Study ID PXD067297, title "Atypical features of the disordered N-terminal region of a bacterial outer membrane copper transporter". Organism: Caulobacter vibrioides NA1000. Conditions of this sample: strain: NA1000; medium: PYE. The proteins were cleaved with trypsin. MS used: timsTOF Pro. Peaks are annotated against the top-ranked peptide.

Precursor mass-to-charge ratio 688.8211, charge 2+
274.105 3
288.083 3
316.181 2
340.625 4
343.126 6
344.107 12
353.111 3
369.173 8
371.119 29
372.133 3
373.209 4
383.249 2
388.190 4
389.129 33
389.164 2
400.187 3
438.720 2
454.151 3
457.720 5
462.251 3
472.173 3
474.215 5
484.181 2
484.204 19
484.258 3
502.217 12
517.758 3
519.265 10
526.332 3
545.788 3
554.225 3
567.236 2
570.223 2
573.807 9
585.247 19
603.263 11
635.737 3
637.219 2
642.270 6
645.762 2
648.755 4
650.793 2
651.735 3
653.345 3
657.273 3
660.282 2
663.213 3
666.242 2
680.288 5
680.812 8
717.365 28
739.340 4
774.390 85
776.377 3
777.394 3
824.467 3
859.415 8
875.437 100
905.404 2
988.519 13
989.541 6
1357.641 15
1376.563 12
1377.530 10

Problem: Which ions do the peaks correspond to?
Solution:
  462.251 y3
  519.265 y4
  717.365 y6
  774.390 y7
  875.437 y8
  988.519 y9
  573.807 y11^2
  288.083 b3
  389.129 b4
  502.217 b5
  603.263 b6
  660.282 b7
  371.119 b4-18
  484.204 b5-18
  585.247 b6-18
  642.270 b7-18
  274.105 int(DGT)
  373.209 int(GTIT)

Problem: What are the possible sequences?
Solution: DDGTITGPTGTWR
Confidence in the match: high, 99%
Runners-up: none close